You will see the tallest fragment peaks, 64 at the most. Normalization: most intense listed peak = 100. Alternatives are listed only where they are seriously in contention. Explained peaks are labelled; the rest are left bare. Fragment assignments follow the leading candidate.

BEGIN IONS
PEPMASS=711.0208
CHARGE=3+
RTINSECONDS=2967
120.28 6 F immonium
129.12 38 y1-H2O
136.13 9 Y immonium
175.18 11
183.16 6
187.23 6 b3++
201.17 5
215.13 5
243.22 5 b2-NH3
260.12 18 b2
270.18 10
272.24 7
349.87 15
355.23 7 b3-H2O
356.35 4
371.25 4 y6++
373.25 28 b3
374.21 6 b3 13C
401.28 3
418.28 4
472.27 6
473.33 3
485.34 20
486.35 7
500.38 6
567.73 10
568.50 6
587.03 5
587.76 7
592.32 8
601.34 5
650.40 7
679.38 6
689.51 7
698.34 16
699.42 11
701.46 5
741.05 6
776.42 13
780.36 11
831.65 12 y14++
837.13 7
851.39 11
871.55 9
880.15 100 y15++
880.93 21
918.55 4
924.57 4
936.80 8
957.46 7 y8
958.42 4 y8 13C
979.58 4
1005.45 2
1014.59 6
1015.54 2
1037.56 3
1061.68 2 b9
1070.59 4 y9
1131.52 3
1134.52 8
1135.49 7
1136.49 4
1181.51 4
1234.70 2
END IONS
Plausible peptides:
  MKIPPSEMFLSETDKYSK: 0.90
Elemental formula: C95H151N21O30S2; Theoretical neutral mass: 2130.0377 Da; Mass error: +1.3 ppm; Cleavages seen: 6 of 17; Source protein: Cysteine--tRNA ligase, cytoplasmic (CARS1, P49589); Residues: 683-700

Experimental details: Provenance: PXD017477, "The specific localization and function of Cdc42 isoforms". Sample species: Homo sapiens. Experimental condition: strain: HEK; material: cell lysate; extract: GFP-Trap immunoprecipitation, on-bead trypsin/LysC digest; time: 2 days after transfection. Digestion: trypsin. Fragmentation was carried out by HCD, with Orbitrap Fusion as the instrument. Fragment m/z values are accurate only to about 0.5.